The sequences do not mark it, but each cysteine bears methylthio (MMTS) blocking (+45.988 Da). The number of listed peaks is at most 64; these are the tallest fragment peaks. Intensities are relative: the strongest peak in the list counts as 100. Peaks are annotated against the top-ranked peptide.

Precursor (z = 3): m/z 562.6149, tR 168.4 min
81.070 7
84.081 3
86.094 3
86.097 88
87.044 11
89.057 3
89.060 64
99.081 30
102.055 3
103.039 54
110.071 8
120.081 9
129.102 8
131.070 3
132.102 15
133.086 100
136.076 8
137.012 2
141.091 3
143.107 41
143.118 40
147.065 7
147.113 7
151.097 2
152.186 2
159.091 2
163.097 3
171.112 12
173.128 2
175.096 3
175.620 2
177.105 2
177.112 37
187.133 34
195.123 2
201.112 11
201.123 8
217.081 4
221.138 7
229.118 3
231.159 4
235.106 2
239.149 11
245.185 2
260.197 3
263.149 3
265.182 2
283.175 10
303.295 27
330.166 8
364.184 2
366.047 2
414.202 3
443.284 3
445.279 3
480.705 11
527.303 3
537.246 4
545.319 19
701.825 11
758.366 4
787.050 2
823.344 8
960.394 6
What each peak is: 147.113: y(1), 260.197: y(2), 445.279: y(4), 823.344: y(7), 960.394: y(8), 480.705: y(8)(2+), 537.246: y(9)(2+), 701.825: y(12)(2+), 758.366: y(13)(2+), 171.112: b(2), 129.102: y(1)-H2O, 143.118: a(2), 330.166: int(LSE), 84.081: Imm-K-NH3, 86.097: Imm-L/I, 102.055: Imm-E, 110.071: Imm-H
Sequence: GLLSELLHNCDGQLK, secure, 99%
Mods: only the fixed ones; Precursor error: -2.8 ppm; Backbone bonds with an ion: 8 of 14; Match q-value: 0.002; Organism: Mus musculus; Residues whose order the peaks leave open: G1-L2, S4-L6, N9-D11, G12-Q13

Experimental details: Sample organism: Mus musculus. Experimental condition: strain: TSGFP trophoblast stem cell line; material: trophoblast stem cells; genotype: Tbl1x-3xFlag overexpression; treatment: PD0325901; dose: 3 µM; extract: anti-FLAG co-immunoprecipitation of nuclear extract, on-bead digest; method: Q Exactive HF. The proteins were cleaved with trypsin. Precursor fragmentation: HCD.